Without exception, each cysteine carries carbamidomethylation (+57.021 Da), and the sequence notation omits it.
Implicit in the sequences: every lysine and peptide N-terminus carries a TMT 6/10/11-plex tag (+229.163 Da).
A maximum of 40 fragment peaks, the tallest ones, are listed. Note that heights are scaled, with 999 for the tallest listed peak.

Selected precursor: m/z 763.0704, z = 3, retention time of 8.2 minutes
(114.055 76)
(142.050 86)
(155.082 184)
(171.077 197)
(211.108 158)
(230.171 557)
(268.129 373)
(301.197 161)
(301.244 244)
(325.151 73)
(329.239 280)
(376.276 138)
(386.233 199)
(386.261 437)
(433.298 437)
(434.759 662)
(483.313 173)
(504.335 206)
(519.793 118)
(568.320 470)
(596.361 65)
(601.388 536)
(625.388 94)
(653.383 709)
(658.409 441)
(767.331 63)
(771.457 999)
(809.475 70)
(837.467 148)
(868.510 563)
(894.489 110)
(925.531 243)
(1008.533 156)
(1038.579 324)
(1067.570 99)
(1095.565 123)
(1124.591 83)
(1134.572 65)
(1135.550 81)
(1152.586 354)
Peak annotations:
* 376.276 = y_1
* 433.298 = y_2
* 504.335 = y_3
* 601.388 = y_4
* 301.197 = y_4^2+
* 658.409 = y_5
* 771.457 = y_6
* 386.233 = y_6^2+
* 868.510 = y_7
* 434.759 = y_7^2+
* 925.531 = y_8
* 1038.579 = y_9
* 519.793 = y_9^2+
* 568.320 = y_10^2+
* 329.239 = b_1
* 386.261 = b_2
* 483.313 = b_3
* 596.361 = b_4
* 653.383 = b_5
* 837.467 = b_7
* 894.489 = b_8
* 1008.533 = b_9
* 1095.565 = b_10
* 1152.586 = b_11
* 1134.572 = b_11-H2O
* 1135.550 = b_11-NH3
* 301.244 = a_1
* 625.388 = a_5
* 809.475 = a_7
* 1067.570 = a_10
* 1124.591 = a_11
* 155.082 = GP internal
* 171.077 = P(+15.99)G internal
* 211.108 = PP(+15.99) internal
* 268.129 = GPP(+15.99) internal
* 325.151 = GPP(+15.99)G internal
* 230.171 = intact tag
ID: VGPP(+15.99)GPSGNSGPP(+15.99)GPP(+15.99)GPAGK (prob. 0.90)
PTMs: oxidation on P4, oxidation on P13 and oxidation on P16
Molecular formula: C94[13C]8H161N25[15N]2O32
Calculated mass: 2286.2010 Da
Mass error: -5.1 ppm
Explained intensity: 98%
Protein's organism: Danio rerio
Stretches of unproven order: P6-S7

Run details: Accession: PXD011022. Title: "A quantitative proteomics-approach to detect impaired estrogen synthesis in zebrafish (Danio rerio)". Sample organism: Danio rerio. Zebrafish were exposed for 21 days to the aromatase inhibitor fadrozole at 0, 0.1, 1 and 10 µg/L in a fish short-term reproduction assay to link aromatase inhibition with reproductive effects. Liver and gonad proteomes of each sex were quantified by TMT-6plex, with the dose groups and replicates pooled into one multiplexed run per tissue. Experimental condition: material: testis; time: 21 days exposure. Digested with trypsin. The data come from Q Exactive.